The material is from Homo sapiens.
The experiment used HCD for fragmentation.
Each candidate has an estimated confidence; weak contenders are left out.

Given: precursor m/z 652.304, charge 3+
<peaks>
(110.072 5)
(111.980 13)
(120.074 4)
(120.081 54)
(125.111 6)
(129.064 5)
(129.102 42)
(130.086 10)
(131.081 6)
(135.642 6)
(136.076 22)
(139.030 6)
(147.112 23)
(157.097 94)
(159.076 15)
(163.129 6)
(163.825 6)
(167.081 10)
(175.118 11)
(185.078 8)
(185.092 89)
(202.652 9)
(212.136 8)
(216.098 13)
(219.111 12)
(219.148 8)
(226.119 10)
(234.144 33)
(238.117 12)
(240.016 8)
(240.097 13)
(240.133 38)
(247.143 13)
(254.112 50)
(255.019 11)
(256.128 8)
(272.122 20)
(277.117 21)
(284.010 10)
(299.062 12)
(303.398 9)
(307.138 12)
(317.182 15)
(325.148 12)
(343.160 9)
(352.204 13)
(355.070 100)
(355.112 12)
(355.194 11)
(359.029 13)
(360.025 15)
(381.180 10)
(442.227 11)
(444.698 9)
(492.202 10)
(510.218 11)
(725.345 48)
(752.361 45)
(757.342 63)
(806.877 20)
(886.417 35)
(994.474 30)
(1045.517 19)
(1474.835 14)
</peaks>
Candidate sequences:
* SPSAVFEQDLENKEM(+15.99)SK	almost certain, 99%
Modifications: oxidation on M15
Explained intensity: 63%
Backbone bonds with an ion: 10 of 16
Source protein: Ubiquitin carboxyl-terminal hydrolase 38 (USP38, Q8NB14)
Protein's organism: Homo sapiens
Measured neutral mass: 1953.890 Da
Residues the ladder does not order: S1-P2, F6-D9, L10-E11, N12-K13
Labelled peaks:
- 120.08: immonium F
- 129.10: y1-H2O
- 130.09: y1-NH3
- 131.08: int SA-CO
- 147.11: y1
- 157.10: a2
- 159.08: int SA
- 167.08: b2-H2O
- 185.09: b2
- 219.15: int VF-CO
- 234.14: y2
- 238.12: int PSA-H2O
- 247.14: int VF
- 254.11: b3-H2O
- 256.13: int PSA
- 272.12: b3
- 277.12: int FE
- 317.18: y3-CH4SO
- 325.15: b4-H2O
- 343.16: b4
- 355.19: int PSAV
- 381.18: y3
- 442.23: b5
- 510.22: y4
- 725.35: y12-CH4SO++
- 752.36: y6
- 757.34: y12++
- 806.88: y13++
- 994.47: y8
- 1045.52: y9-CH4SO